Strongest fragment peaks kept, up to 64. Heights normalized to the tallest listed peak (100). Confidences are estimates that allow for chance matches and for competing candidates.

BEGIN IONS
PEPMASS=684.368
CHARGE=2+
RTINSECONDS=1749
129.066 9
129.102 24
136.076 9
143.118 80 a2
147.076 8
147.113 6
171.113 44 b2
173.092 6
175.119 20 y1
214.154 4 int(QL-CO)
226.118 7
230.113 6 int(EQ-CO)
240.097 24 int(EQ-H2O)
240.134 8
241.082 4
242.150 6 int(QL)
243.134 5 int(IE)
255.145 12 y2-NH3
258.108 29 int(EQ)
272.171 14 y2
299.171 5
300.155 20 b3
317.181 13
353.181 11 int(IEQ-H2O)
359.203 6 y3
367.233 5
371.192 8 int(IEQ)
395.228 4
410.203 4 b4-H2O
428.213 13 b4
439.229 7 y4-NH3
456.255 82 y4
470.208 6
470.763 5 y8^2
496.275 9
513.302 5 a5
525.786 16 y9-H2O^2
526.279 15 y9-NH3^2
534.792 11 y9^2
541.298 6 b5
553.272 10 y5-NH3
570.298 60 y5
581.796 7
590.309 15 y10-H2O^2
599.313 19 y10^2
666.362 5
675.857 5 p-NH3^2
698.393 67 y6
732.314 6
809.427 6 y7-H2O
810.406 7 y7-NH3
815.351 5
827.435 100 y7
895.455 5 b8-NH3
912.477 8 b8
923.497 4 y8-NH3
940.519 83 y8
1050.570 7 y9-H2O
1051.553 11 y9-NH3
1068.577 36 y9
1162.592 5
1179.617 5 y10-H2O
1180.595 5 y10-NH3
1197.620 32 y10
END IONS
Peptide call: GIEQLEKNPSPR
Posterior probability: 0.99
Other candidates: none
PTMs: none | Protein match: Sulfotransferase 1B1 (SULT1B1, O43704) | Protein's organism: Homo sapiens | Precursor neutral mass: 1366.721 Da | Order not fixed by the main ion series: G1-I2

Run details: This one is from Homo sapiens. Experimental condition: clinical group: histologically normal; time: fetal; material: gut; extract: basic reversed-phase peptide fractionation; method: basic reversed-phase fractionation, LTQ Orbitrap Elite; fraction: 20. Ions fragmented via HCD.